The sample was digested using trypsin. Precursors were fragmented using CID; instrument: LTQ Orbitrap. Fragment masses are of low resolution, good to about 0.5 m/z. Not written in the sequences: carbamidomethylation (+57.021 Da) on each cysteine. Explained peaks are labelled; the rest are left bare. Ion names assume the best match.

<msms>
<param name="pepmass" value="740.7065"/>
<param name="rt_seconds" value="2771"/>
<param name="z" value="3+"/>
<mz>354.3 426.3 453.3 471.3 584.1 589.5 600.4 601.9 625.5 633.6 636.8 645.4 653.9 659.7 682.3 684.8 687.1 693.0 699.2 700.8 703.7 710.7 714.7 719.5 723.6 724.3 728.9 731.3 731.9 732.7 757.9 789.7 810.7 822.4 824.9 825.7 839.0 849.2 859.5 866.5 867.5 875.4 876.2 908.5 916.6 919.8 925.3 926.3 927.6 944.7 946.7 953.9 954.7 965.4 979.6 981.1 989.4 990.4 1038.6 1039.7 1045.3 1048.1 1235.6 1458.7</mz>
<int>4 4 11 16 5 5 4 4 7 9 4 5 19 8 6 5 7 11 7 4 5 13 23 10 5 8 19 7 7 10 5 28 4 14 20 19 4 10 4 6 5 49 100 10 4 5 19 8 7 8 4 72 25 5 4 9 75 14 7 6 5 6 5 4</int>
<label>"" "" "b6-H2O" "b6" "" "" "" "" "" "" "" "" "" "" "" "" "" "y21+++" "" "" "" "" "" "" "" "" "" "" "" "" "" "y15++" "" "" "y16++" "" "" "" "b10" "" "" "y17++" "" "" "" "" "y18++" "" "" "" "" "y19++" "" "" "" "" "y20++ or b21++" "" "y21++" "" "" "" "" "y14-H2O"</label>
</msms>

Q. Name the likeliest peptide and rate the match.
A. SGVAGVTATDGTAWFAGGVDRPK [99%]

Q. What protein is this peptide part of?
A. Uncharacterized protein (ACA1_108230, L8GF26), residues 203 to 225.

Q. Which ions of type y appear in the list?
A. y15, y16, y17, y18, y19 and y21.

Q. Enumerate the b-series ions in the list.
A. b6 and b10.

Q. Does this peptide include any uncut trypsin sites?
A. Zero missed sites.